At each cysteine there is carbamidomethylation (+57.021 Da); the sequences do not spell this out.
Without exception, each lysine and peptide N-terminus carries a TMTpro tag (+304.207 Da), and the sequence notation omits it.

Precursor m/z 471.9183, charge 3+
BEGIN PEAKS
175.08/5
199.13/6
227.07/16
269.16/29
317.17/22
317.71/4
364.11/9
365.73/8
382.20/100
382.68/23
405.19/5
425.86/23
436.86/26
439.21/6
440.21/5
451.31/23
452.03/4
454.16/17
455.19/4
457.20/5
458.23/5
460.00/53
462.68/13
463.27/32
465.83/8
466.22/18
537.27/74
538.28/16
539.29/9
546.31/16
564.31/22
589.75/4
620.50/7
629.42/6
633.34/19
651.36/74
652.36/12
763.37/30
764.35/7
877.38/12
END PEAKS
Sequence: SATSPEPQHR
Confidence: 99%
Modifications: only the fixed ones | Error: -0.1 ppm | Share of listed intensity explained: 66% | Protein: Butyryl-CoA dehydrogenase (KY5_5837, A0A291QHD7) | Protein positions: 2-11
Explained peaks: 175.08 [y1] | 537.27 [y4] | 269.16 [y4++] | 763.37 [y6] | 382.20 [y6++] | 425.86 [y7++] | 463.27 [b2] | 564.31 [b3] | 651.36 [b4] | 877.38 [b6] | 439.21 [b6++] | 620.50 [b9++] | 546.31 [b3-H2O] | 633.34 [b4-H2O] | 365.73 [b5-H2O++] | 466.22 [parent-H2O+++] | 538.28 [y4 M+1] | 652.36 [b4 M+1] | 764.35 [y6 M+1]

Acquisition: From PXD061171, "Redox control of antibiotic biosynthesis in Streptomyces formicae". Biological source: Streptomyces formicae. Recorded for this sample: material: whole-cell biomass; medium: SFM agar; time: 5 days growth. The proteins underwent trypsin digestion. MS2 spectra: CID, acquired on Orbitrap Eclipse. The fragment scans are low resolution (about ±0.5 m/z).